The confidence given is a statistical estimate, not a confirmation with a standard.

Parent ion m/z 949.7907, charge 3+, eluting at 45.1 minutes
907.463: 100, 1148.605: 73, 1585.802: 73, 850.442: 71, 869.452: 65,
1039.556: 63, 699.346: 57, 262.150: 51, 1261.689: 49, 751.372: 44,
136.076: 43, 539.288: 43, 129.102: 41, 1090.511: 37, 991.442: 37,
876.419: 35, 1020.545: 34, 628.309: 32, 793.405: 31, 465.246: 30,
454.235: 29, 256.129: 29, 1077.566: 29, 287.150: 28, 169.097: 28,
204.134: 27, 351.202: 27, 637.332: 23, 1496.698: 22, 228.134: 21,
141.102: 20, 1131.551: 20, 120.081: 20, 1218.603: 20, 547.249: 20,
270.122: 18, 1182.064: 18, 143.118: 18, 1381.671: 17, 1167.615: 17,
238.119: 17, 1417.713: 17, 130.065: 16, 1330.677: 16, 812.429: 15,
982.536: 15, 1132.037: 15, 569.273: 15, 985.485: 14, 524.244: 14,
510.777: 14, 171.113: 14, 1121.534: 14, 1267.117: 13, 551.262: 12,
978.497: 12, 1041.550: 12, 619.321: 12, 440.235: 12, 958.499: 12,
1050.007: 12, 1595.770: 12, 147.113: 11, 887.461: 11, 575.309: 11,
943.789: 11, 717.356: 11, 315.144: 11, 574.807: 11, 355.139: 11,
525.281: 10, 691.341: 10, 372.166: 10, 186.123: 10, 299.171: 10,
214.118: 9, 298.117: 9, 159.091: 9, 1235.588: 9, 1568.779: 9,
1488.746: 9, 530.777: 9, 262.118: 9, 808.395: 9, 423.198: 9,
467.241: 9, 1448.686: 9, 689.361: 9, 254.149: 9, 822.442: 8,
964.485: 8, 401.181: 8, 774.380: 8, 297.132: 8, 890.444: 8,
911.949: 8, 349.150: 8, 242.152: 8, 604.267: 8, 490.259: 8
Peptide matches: {"QWGLTYEFNLVDYKVDGNNTIDSR": 0.99}
Theoretical neutral mass: 2846.3511 Da | Precursor mass error: -0.3 ppm | Intensity explained: 25% | Cleavages seen: 16 of 23
Fragment assignments:
262.150  y2
490.259  y4
876.419  y8
991.442  y9
1090.511  y10
1218.603  y11
1381.671  y12
691.341  y12^2
1496.698  y13
1595.770  y14
911.949  y16^2
985.485  y17^2
1050.007  y18^2
1131.551  y19^2
1182.064  y20^2
1267.117  y22^2
315.144  b2
372.166  b3
297.132  b2-18
298.117  b2-17
355.139  b3-17
467.241  b4-18
569.273  b5-17
1235.588  b10-17
1448.686  b12-18
287.150  a2
943.789  parent-18^3
120.081  F immonium
136.076  Y immonium
159.091  W immonium

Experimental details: The peptides come from proteins digested with trypsin. Setup: Q Exactive HF, HCD.